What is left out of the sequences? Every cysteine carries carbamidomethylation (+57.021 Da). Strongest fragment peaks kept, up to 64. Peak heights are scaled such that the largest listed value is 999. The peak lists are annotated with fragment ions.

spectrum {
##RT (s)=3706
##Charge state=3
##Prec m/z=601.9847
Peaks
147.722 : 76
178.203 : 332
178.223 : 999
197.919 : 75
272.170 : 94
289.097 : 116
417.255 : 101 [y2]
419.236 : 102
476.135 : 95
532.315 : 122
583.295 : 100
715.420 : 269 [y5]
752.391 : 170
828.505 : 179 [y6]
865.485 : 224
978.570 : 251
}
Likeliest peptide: AGDTLSGTCLLIANK[+114.0429]R - 60%
Measured neutral mass: 1802.932 Da

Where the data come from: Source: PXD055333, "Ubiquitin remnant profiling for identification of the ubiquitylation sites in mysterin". Source species: Homo sapiens. Conditions of this sample: strain: HEK293T; material: cells; genotype: mysterin RING finger mutant (H4014N) overexpression; extract: K-ε-GG ubiquitin remnant peptide enrichment. The protein sample was treated with trypsin for digestion. Instrument: Orbitrap Fusion Lumos, HCD.